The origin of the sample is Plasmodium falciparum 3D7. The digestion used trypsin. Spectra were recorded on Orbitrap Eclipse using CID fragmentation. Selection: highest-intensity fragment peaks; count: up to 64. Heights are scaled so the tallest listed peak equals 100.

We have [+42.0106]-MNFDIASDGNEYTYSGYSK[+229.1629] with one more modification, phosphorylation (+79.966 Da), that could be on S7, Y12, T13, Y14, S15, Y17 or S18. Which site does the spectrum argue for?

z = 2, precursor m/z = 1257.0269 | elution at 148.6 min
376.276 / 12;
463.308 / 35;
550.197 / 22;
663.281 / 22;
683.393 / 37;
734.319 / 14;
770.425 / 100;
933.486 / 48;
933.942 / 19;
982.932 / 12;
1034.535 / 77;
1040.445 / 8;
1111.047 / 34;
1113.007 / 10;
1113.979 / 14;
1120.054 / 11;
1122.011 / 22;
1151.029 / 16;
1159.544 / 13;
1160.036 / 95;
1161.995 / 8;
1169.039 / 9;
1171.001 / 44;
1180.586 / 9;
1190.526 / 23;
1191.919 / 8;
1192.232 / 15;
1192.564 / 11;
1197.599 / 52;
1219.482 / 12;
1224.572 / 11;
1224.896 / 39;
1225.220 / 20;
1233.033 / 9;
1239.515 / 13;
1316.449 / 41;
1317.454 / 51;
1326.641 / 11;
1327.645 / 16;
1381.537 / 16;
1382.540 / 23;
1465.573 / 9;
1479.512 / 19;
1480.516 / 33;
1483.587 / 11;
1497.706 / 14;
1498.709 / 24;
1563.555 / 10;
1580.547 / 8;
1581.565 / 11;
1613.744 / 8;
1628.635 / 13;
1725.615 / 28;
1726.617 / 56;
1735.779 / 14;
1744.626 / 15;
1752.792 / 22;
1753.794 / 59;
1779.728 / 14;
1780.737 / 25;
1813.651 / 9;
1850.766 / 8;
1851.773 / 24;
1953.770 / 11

Putting the modification on S7 matches y_8 at 1197.599, b_11 at 1316.449 and y_11 at 1497.706; putting it on Y12 does not. Checked against y_7 at 1034.535, y_8 at 1197.599 and b_11 at 1316.449: S7 fits, no fit for T13. The ion evidence from y_6 at 933.486, y_7 at 1034.535 and y_8 at 1197.599 matches a modified S7 and not a modification on Y14. Site: S7. Peptide: [+42.0106]-MNFDIAS[+79.9663]DGNEYTYSGYSK[+229.1629].

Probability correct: 99%
Annotated peaks: 376.276 y_1, 463.308 y_2, 683.393 y_4, 770.425 y_5, 933.486 y_6, 1034.535 y_7, 1197.599 y_8, 1326.641 y_9, 1497.706 y_11, 1779.728 y_13, 1850.766 y_14, 550.197 b_4, 663.281 b_5, 734.319 b_6, 1316.449 b_11, 1479.512 b_12, 1580.547 b_13, 1752.792 y_14-H3PO4, 1161.995 y_18-NH3²⁺, 1381.537 b_12-H3PO4, 1725.615 b_14-H2O, 1317.454 b_11 iso1, 1327.645 y_9 iso1, 1382.540 b_12-H3PO4 iso1, 1498.709 y_11 iso1, 1726.617 b_14-H2O iso1, 1780.737 y_13 iso1